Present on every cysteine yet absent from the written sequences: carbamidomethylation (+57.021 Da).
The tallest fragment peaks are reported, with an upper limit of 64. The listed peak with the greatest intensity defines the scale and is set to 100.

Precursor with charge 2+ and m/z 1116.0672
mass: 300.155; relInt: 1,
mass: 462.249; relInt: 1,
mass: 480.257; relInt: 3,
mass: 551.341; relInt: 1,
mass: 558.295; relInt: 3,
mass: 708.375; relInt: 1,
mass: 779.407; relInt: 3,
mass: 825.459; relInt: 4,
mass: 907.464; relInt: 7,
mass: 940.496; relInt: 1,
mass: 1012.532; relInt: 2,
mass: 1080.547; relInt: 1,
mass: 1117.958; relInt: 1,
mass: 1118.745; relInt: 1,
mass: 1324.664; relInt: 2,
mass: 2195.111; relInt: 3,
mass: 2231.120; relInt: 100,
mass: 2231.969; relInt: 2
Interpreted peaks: {"2231.120": "precursor", "907.464": "b9", "825.459": "y8", "480.257": "b5", "779.407": "b8", "558.295": "y5", "1324.664": "y12", "708.375": "b7", "1080.547": "y20(2+)", "462.249": "b5-H2O", "940.496": "y9"}
Assignment: AHGLTVEAQPWTDPVAPSQAR [high]
PTMs: none
Formula: C98H151N29O31
Calculated mass: 2230.1131 Da
Bonds covered: 8 of 20
Order not fixed by the main ion series: H2-T5, V6-E7, P10-T12, P14-A16, P17-R21

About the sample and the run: organism=Caulobacter vibrioides NA1000. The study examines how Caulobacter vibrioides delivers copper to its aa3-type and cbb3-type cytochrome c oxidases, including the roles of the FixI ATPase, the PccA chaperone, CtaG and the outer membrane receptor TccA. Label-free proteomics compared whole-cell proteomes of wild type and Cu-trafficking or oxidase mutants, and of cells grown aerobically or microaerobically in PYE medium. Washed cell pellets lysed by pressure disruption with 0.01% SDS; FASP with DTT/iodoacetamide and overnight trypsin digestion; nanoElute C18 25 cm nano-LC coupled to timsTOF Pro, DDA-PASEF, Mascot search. Sample details: strain: NA1000; material: whole cells. Digestion: trypsin. Data were collected on timsTOF Pro.